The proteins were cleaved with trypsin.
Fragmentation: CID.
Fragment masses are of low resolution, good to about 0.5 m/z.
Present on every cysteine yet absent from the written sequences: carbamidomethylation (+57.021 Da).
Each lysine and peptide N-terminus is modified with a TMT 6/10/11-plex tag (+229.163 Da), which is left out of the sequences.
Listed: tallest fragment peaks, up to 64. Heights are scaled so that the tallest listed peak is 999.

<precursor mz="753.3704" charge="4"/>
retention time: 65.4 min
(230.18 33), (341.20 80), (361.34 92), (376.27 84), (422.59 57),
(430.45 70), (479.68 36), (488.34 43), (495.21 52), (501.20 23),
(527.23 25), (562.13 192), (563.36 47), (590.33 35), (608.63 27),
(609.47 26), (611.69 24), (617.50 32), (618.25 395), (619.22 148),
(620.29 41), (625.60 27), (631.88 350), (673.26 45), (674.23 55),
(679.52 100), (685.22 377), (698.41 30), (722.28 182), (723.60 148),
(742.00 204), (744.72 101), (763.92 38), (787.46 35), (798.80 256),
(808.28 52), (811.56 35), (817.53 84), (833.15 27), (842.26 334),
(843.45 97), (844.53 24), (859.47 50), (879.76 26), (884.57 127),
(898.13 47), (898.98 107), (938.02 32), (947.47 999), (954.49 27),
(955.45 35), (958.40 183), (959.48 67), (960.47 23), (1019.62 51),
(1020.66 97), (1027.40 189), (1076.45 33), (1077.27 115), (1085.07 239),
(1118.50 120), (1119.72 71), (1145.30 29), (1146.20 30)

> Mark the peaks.
361.34 [b1], 376.27 [y1], 590.33 [a3], 618.25 [b3], 619.22 [b3 M+1], 631.88 [y13^3], 685.22 [y14^3], 722.28 [y3], 723.60 [y15^3], 742.00 [y9^2], 798.80 [y10^2 or y17^3], 842.26 [y11^2], 859.47 [y4], 898.13 [b13^2], 947.47 [y13^2], 955.45 [y5-NH3], 958.40 [b6], 959.48 [b6 M+1], 1027.40 [y14^2], 1118.50 [b7], 1145.30 [b17^2]

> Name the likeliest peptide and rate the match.
MPCPQDCPISLHELMIHCWK - 0.99

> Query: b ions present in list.
b1, b3, b6, b7, b13 and b17.